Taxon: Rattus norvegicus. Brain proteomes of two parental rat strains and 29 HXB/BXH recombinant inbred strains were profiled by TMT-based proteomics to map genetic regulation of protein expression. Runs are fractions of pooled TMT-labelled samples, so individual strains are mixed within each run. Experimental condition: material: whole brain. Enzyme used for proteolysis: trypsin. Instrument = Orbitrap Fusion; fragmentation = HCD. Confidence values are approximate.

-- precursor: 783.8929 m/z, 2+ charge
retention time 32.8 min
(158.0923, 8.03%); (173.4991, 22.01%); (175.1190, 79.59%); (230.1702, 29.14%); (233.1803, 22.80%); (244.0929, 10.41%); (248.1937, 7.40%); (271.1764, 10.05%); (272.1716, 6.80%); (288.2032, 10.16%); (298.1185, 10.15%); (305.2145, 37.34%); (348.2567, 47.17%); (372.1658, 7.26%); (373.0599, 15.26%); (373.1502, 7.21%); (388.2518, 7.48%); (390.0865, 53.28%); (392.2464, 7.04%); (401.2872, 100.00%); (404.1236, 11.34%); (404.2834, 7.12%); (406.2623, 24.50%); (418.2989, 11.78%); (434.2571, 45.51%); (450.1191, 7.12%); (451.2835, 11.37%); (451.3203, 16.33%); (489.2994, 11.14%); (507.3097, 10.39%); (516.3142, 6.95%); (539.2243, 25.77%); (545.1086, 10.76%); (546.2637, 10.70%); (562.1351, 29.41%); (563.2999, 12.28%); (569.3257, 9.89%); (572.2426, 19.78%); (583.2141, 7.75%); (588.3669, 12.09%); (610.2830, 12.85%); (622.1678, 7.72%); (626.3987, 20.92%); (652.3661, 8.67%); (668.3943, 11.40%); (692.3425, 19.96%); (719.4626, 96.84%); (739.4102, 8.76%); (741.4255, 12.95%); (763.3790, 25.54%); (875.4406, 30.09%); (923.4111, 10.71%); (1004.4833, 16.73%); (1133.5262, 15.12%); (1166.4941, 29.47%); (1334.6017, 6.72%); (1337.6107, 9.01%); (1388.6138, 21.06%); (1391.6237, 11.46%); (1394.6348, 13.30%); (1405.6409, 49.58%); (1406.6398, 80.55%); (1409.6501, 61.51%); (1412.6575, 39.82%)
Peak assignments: y1 +R 175.1190, y2 +L 288.2032, y3 +L 401.2872, y4 +D 516.3142, y7 +AC[Carbamidomethyl]Q 875.4406, y8 +E 1004.4833, y9 +E 1133.5262, b1 +[TMTpro]-E 434.2571, b2 +E 563.2999, b3 +E 692.3425, b4 +A 763.3790, b5 +C[Carbamidomethyl] 923.4111, b7 +QD 1166.4941, y1-NH3 158.0923, y2-NH3 271.1764, a1 406.2623, C[Carbamidomethyl]QD internal 404.1236, whole tag 305.2145
Sequence: [TMTpro]-EEEAC[Carbamidomethyl]QDLLR
Estimated probability: 0.99
Mods: a TMTpro tag on the N-terminus and carbamidomethylation on C5 | Calculated monoisotopic mass: 1565.7680 Da | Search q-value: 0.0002 | Species: Rattus norvegicus | Measured neutral mass: 1565.771 Da